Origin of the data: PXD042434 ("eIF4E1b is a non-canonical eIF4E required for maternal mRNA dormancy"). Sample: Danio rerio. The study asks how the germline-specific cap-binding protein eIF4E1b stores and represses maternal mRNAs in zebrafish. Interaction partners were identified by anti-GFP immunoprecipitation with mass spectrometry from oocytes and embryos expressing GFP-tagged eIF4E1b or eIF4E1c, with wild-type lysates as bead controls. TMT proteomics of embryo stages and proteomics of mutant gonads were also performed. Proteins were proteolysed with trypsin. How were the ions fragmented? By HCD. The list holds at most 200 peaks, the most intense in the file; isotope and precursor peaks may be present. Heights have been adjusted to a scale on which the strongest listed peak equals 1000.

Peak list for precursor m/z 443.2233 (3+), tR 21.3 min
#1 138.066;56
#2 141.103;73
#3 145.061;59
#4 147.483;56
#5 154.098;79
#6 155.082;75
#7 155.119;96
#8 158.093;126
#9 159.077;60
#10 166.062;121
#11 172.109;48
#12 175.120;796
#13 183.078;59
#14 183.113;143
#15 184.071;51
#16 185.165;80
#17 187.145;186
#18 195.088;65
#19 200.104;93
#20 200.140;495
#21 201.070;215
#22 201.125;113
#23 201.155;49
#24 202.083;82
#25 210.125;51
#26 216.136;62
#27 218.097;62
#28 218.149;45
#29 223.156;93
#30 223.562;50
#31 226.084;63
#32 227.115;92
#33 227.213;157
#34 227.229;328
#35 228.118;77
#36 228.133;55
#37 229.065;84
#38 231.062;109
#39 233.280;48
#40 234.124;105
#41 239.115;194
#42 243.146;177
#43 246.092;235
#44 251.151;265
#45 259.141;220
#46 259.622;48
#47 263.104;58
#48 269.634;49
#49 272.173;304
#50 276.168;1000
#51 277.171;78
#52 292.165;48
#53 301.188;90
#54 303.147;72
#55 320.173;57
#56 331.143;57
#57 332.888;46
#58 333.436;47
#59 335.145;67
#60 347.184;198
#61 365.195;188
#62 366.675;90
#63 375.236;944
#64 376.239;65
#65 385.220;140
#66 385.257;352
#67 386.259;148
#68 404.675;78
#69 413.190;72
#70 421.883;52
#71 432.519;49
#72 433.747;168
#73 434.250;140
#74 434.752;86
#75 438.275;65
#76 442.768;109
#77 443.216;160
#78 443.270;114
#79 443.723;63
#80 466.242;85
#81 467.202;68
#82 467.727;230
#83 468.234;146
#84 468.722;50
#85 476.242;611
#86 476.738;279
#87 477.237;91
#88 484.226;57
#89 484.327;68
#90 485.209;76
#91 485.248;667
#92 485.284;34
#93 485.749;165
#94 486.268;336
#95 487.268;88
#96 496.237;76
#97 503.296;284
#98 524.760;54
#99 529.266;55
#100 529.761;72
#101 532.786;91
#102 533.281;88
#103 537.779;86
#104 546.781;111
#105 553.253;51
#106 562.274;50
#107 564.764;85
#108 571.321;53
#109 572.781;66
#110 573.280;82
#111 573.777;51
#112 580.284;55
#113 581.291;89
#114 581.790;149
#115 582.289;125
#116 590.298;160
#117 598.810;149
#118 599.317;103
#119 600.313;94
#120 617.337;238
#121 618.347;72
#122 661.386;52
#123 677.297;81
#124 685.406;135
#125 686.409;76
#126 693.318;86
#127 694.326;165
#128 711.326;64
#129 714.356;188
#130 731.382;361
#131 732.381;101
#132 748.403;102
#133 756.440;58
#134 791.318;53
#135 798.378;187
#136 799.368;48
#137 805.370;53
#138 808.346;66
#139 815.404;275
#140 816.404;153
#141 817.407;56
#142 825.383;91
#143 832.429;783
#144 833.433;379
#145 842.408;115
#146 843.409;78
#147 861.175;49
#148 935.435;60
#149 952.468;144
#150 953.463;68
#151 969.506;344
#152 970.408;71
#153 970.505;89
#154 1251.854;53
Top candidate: MNIHTNNQVTR [99%]
Chemical formula: C53H90N20O18S | Calculated monoisotopic mass: 1326.6463 Da | Cleavages seen: 10 of 10 | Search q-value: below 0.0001 | From protein: Glutamate carboxypeptidase 2 (naalad2, Q7ZUD9) | Stretches of unproven order: none
Labelled peaks:
y1-NH3: 158.093
y1: 175.120
int VT-H2O: 183.113
int NI-CO: 200.140
int VT: 201.125
a2: 218.097
int IH-CO: 223.156
int NI: 228.133
b2-NH3: 229.065
int HT: 239.115
y4-H2O²⁺: 243.146
b2: 246.092
int IH: 251.151
y2-NH3: 259.141
y2: 276.168
y2 13C: 277.171
int NIH: 365.195
y3: 375.236
y3 13C: 376.239
b7-NH3²⁺: 404.675
b7²⁺: 413.190
int NIHT: 466.242
int HTNN: 467.202
y8-H2O²⁺: 476.242
y8-NH3²⁺: 476.738
y8-NH3²⁺ 13C: 477.237
y8²⁺: 485.248
y4-H2O: 485.284
y8²⁺ 13C: 485.749
y4-NH3: 486.268
y4-NH3 13C: 487.268
b4: 496.237
y4: 503.296
y9-H2O²⁺: 532.786
y9-NH3²⁺: 533.281
y10-NH3²⁺: 590.298
y10²⁺: 598.810
y10²⁺ 13C: 599.317
y5: 617.337
b6-H2O: 693.318
b6: 711.326
y6-NH3: 714.356
y6: 731.382
y6 13C: 732.381
b7-NH3: 808.346
y7-NH3: 815.404
y7-NH3 13C: 816.404
y7-NH3 13C2: 817.407
y7: 832.429
y7 13C: 833.433
y8-NH3: 952.468
y8-NH3 13C: 953.463